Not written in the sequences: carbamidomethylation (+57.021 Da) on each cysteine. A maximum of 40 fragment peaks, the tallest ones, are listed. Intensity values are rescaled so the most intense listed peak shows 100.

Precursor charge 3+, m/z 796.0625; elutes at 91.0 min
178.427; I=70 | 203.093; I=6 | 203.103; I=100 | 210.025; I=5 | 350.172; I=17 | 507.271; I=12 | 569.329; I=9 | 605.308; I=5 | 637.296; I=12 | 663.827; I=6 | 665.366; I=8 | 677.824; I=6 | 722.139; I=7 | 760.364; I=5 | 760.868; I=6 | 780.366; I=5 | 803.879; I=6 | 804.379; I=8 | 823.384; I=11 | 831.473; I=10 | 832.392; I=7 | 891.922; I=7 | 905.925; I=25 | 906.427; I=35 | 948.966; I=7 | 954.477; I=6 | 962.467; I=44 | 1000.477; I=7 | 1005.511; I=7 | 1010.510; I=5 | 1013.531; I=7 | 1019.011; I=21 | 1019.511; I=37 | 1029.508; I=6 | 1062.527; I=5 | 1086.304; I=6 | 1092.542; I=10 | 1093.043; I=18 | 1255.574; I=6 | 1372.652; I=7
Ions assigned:
mz,ion
203.103,y2
350.172,y3
637.296,b12^2
1372.652,b13
760.364,b14^2
803.879,b15^2
832.392,b16^2
905.925,b17^2
962.467,b18^2
1019.011,b19^2
1092.542,b20^2
1255.574,b12-18
677.824,b13-18^2
823.384,b16-18^2
760.868,b14^2 M+1
804.379,b15^2 M+1
906.427,b17^2 M+1
1019.511,b19^2 M+1
1093.043,b20^2 M+1
Ranking: {"KGHIYQGSEADSVFSGFLIFPS": 0.90}
Elemental formula: C111H160N26O33
Precursor error: +0.7 ppm
Matched intensity: 65%
Cleavages seen: 9 of 21
From protein: Complement C1q subcomponent subunit A (C1QA, P02745)
Location: 223-244
Organism: Homo sapiens

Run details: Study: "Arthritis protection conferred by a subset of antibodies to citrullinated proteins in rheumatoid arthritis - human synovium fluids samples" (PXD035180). The sample was sourced from Homo sapiens. Synovial fluid from rheumatoid arthritis patients was subjected to immunoprecipitation with monoclonal anti-citrullinated protein antibodies (E4, L2, and the non-citrulline-binding mutant E4m) to identify captured proteins. The sample: material: synovial fluid, immunoprecipitated; clinical group: rheumatoid arthritis. The proteins underwent trypsin digestion. Fragmentation by HCD; spectra measured on Orbitrap Fusion Lumos.